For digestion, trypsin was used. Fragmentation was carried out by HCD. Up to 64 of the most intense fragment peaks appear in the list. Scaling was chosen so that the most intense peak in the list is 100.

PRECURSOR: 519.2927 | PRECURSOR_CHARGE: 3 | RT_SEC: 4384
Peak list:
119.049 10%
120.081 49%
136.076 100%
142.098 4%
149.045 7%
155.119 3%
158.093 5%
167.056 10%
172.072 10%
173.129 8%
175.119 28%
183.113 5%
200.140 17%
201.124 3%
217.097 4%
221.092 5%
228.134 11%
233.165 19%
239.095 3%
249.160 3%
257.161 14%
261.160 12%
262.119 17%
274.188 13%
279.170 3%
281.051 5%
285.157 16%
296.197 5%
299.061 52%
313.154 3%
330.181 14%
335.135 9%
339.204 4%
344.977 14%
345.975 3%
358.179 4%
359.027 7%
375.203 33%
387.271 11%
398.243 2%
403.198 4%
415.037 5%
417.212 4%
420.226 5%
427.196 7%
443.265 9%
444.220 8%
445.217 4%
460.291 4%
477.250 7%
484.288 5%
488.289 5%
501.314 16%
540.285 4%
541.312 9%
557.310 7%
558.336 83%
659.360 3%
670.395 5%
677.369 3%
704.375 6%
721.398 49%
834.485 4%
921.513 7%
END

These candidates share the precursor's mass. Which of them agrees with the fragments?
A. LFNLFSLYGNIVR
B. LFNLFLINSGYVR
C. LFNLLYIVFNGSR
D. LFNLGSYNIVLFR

LFNLFSLYGNIVR, option A. Compare the matched b and y ions: 11 for A, 6 for B, 4 for C and 4 for D.

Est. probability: 99%
Fragment ions: 120.081 immonium F, 136.076 immonium Y, 158.093 y(1)-NH3, 172.072 internal GN, 173.129 internal SL-CO, 175.119 y(1), 183.113 internal SL-H2O, 200.140 internal NL-CO, 201.124 internal SL, 221.092 internal YG, 228.134 internal NL, 233.165 a(2), 257.161 y(2)-NH3, 261.160 b(2), 262.119 internal FN, 274.188 y(2), 285.157 internal GNI, 335.135 internal YGN, 358.179 b(3)-NH3, 375.203 b(3), 387.271 y(3), 460.291 a(4), 484.288 y(4)-NH3, 488.289 b(4), 501.314 y(4), 541.312 y(5)-NH3, 558.336 y(5), 704.375 b(6)-H2O, 721.398 y(6), 834.485 y(7), 921.513 y(8)